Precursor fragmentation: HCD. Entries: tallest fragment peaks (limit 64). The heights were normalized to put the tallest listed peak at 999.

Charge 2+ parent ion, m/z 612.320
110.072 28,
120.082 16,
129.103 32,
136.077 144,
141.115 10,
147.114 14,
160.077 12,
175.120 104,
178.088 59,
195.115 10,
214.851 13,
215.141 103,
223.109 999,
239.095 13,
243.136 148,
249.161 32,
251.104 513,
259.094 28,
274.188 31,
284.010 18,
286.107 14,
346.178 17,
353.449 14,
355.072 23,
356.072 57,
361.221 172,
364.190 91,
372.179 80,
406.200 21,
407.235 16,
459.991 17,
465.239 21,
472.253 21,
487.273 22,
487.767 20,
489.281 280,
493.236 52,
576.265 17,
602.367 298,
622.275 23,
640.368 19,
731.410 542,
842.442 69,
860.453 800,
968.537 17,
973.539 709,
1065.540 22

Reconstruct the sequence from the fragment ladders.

The precursor sits at m/z 612.320 with charge 2+, so the neutral mass is 1222.625 Da.

y ladder, starting at 19.018 for water plus a proton, read from the C-terminus:
y1 175.120: +156.102 = R
y2 274.188: +99.068 = V
y3 361.221: +87.033 = S
y4 489.281: +128.060 = Q
y5 602.367: +113.086 = L/I
y6 731.410: +129.043 = E
y7 860.453: +129.043 = E
y8 973.539: +113.086 = L/I
Step from the final y ion to the whole peptide (MH+): 250.09 = a gap that could be S + Y

b series (read from the N-terminus; start 1.007, a proton):
b2 251.104: +250.097 = a gap that could be S + Y
b3 364.190: +113.086 = L/I
b4 493.236: +129.046 = E
b5 622.275: +129.039 = E

These singly charged ions give only part of the sequence: <250.097>LEELQSVR. Mass does not tell L from I, so L stands for either.

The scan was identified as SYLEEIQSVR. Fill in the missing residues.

The gap of 250.097 is SY, calculated 250.095.
The whole peptide comes to 1222.619 Da, against 1222.625 measured.

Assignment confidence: 0.99
Assigned peaks:
mz,ion
223.11,a2
860.45,y7
973.54,y8
731.41,y6
251.10,b2
602.37,y5
489.28,y4
361.22,y3
243.14,internal-LE
136.08,immonium Y
175.12,y1
215.14,internal-LE-CO
364.19,b3
372.18,internal-LEE
842.44,y7-H2O
493.24,b4
274.19,y2
259.09,internal-EE
622.28,b5
487.27,y8²⁺
406.20,internal-YLE
472.25,y4-NH3
465.24,a4
346.18,b3-H2O